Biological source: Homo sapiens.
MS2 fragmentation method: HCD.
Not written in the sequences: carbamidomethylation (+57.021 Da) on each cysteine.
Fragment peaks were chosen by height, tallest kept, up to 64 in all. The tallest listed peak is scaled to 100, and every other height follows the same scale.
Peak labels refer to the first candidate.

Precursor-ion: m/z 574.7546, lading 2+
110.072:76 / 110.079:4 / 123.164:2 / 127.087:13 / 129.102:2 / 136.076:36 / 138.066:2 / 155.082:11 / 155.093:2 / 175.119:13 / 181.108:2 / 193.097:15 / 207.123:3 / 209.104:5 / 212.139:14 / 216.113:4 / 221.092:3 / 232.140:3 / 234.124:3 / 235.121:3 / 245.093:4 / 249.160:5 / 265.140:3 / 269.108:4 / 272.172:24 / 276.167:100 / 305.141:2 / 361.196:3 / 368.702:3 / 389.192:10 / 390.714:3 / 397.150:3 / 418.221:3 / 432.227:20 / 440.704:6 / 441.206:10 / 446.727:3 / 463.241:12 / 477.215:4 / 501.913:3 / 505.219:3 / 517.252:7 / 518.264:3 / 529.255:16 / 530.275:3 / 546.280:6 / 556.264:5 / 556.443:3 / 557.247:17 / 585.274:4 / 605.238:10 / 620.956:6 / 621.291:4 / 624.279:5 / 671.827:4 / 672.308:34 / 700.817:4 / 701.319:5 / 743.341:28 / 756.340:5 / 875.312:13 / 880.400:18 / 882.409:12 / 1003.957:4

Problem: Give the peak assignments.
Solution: 175.12 [y1]; 276.17 [y2]; 585.27 [y5]; 672.31 [y6]; 743.34 [y7]; 880.40 [y8]; 440.70 [y8++]; 269.11 [b2]; 181.11 [int HA-CO]; 209.10 [int HA]; 397.15 [int SGHD]; 110.07 [imm H]

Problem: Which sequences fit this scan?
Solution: MHHASGHDTR (prob. 99%)

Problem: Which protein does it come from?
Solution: Cleavage stimulation factor subunit 2 tau variant (CSTF2T, Q9H0L4), residues 364 to 373.

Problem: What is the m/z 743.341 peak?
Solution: The peak at m/z 743.341 is assigned to y7, which represents the last 7 residues (ASGHDTR), charge 1+.

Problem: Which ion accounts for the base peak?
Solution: The annotation at m/z 276.167 is y2, which stands for the last 2 residues (TR), charge 1+.